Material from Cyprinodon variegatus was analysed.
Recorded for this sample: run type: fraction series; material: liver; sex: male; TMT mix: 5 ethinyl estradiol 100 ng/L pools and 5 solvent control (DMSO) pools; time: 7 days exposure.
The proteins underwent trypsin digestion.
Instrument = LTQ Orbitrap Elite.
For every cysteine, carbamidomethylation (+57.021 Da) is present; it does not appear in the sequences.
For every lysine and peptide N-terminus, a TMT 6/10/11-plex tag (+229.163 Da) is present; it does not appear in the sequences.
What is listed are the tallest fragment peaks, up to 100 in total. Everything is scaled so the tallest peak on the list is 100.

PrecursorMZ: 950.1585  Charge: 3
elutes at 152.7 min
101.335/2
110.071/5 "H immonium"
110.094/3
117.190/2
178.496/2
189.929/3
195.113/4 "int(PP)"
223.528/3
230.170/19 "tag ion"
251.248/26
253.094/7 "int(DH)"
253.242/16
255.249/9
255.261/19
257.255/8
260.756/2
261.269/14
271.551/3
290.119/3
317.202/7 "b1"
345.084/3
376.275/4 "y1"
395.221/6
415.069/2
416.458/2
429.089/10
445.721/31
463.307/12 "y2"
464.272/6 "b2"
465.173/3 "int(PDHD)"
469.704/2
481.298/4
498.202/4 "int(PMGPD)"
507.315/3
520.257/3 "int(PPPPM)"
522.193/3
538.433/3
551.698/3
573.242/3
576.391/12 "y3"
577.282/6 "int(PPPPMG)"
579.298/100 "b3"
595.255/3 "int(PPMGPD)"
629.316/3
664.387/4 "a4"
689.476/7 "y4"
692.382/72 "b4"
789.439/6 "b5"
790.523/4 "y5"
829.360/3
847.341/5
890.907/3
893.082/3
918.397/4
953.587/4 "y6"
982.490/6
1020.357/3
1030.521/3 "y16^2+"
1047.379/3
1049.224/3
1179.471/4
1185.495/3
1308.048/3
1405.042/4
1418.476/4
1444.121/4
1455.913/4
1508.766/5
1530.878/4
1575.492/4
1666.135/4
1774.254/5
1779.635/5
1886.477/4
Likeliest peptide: SFDIPPPPMGPDHDYYTIISK
Confidence in the match: 99%
Modifications: only the fixed ones; Elemental formula: C127[13C]8H200N26[15N]2O37S; Calculated mass: 2847.4559 Da; Mass error: -0.8 ppm; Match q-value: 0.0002; From protein: Phosphoglycerate mutase (A0A3Q2CZN2)